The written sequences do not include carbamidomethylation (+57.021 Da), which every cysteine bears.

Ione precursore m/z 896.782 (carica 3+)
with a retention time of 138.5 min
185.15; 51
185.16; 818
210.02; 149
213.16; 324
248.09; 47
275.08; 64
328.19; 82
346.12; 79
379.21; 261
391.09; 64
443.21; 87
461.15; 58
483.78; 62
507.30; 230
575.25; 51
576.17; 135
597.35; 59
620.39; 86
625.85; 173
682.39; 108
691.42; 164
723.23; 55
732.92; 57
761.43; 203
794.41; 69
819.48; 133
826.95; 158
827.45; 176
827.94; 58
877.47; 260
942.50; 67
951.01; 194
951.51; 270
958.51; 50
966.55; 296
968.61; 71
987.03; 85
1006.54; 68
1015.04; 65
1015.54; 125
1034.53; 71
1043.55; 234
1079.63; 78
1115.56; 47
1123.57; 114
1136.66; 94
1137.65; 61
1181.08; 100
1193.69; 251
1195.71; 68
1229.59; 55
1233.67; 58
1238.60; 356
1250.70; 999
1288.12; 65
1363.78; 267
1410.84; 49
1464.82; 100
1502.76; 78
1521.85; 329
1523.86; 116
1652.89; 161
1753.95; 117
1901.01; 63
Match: IVDDCGGAFTMGTIGGGIFQAIKGFR (confident, 99%)
Explained intensity: 84%
From protein: Mitochondrial import inner membrane translocase subunit Tim17-A (TIMM17A, Q99595)
Organism: Homo sapiens
Precursor neutral mass: 2687.324 Da
Residues the ladder does not order: G7-A8, G24-R26
Peak identities: 1250.70 -> y12 | 185.16 -> a2 | 1238.60 -> y24^2+ | 1521.85 -> y15 | 213.16 -> b2 | 966.55 -> y8 | 951.51 -> y18^2+ 13C | 1363.78 -> y13 | 379.21 -> y3 | 877.47 -> y17^2+ | 1193.69 -> y11 | 1043.55 -> y21^2+ | 507.30 -> y4 | 761.43 -> y15^2+ | 951.01 -> y18^2+ | 827.45 -> y16^2+ 13C | 625.85 -> y12^2+ | 691.42 -> y6 | 1652.89 -> y16 | 826.95 -> y16^2+ | 819.48 -> y7 | 1015.54 -> y20^2+ 13C | 1753.95 -> y17 | 1123.57 -> y22^2+ | 682.39 -> y13^2+ | 1181.08 -> y23^2+ | 1136.66 -> y10 | 443.21 -> b4 | 620.39 -> y5 | 328.19 -> b3 | 346.12 -> internal CGGA | 1079.63 -> y9 | 942.50 -> y18-17^2+ | 1015.04 -> y20^2+ | 1288.12 -> y25^2+ | 275.08 -> internal CGG | 391.09 -> internal DDC | 1901.01 -> y18 | 483.78 -> y8^2+ | 597.35 -> y11^2+ | 1233.67 -> y12-17 | 732.92 -> y14^2+ | 1229.59 -> y24-18^2+

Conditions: Species listed for the study: Homo sapiens and Mus musculus. Digestion: trypsin. Spectra from Q Exactive.